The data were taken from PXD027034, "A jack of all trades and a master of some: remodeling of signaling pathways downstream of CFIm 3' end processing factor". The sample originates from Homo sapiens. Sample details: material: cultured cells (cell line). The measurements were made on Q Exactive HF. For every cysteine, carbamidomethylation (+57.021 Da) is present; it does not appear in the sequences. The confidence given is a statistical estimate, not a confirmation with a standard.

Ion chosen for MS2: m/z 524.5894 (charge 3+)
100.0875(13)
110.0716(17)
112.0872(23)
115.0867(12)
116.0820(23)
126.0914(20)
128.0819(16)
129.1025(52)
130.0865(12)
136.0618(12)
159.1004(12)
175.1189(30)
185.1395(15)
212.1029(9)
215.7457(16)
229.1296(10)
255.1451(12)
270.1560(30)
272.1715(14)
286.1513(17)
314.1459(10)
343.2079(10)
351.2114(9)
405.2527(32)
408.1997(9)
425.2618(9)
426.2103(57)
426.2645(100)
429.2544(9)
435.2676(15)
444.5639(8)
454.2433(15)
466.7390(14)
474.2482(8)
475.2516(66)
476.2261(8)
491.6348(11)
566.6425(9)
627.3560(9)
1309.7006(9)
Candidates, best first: no peptide assigned
Precursor neutral mass: 1570.746 Da